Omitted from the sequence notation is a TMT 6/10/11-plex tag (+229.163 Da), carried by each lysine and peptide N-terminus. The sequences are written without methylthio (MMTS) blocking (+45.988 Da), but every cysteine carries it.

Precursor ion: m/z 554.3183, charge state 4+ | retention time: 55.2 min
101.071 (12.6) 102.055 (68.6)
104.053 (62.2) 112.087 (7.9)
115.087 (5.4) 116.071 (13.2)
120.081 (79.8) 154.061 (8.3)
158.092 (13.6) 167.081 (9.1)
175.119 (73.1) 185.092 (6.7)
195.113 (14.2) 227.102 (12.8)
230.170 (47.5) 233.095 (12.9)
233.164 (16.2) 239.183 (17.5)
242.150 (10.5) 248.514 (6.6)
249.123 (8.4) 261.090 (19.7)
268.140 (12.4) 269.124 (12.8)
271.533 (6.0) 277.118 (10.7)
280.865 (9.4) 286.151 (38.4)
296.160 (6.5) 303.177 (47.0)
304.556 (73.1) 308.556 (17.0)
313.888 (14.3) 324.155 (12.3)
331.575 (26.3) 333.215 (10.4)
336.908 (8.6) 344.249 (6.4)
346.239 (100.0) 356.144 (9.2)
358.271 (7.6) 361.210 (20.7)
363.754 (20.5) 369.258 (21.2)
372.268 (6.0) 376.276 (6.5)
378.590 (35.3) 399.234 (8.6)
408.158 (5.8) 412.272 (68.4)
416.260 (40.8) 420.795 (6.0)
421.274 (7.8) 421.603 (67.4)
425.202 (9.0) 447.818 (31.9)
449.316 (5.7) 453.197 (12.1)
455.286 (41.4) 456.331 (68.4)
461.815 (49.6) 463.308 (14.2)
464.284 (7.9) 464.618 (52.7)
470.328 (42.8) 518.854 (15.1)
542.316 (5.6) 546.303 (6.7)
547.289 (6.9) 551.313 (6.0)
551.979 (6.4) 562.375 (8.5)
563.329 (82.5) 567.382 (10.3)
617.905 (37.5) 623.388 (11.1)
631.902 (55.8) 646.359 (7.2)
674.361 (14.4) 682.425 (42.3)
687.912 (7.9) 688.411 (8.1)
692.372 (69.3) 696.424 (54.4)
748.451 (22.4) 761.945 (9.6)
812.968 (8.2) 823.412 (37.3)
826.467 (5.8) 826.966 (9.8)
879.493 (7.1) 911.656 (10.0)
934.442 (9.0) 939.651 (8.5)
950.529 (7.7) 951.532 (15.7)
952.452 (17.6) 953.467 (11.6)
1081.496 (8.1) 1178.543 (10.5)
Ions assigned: {"175.119": "y1", "303.177": "y2", "416.260": "y3", "563.329": "y4", "692.372": "y5", "823.412": "y6", "952.452": "y7", "1081.496": "y8", "1178.543": "y9", "372.268": "b2 2+", "248.514": "b2 3+", "420.795": "b3 2+", "280.865": "b3 3+", "939.651": "b4", "470.328": "b4 2+", "313.888": "b4 3+", "518.854": "b5 2+", "346.239": "b5 3+", "567.382": "b6 2+", "378.590": "b6 3+", "631.902": "b7 2+", "421.603": "b7 3+", "696.424": "b8 2+", "464.618": "b8 3+", "761.945": "b9 2+", "826.467": "b10 2+", "551.313": "b10 3+", "158.092": "y1-NH3", "286.151": "y2-NH3", "399.234": "y3-NH3", "546.303": "y4-NH3", "674.361": "y5-H2O", "934.442": "y7-H2O", "363.754": "b2-NH3 2+", "461.815": "b4-NH3 2+", "623.388": "b7-NH3 2+", "687.912": "b8-NH3 2+", "911.656": "a4", "195.113": "int. PP", "227.102": "int. PE", "233.095": "int. EM-CO", "242.150": "int. IQ", "249.123": "int. EF-CO", "261.090": "int. EM", "277.118": "int. EF", "324.155": "int. PPE", "356.144": "int. PEE", "408.158": "int. MEF", "453.197": "int. PPEE", "101.071": "Imm-Q", "102.055": "Imm-E", "104.053": "Imm-M", "112.087": "Imm-R-NH3", "120.081": "Imm-F", "230.170": "cleaved tag", "688.411": "b8-NH3 2+ isotope", "826.966": "b10 2+ isotope"}
Proposed sequence: RKPVPPEEMEFIQR
Confidence in the match: confident, 99%
Modified residues: only the fixed ones; Calculated monoisotopic mass: 2213.2396 Da; Backbone bonds with an ion: 12 of 13; Organism: Oryctolagus cuniculus; Neutral mass: 2213.244 Da; Stretches of unproven order: R1-K2

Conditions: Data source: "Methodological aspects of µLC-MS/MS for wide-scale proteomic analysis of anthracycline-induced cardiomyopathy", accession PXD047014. The material is from Oryctolagus cuniculus. Sample details: strain: New Zealand White; material: left ventricular myocardium; tmt channels: daunorubicin-treated and saline control, 3 animals each. Protease for the digest: trypsin. Acquired on Q Exactive with HCD.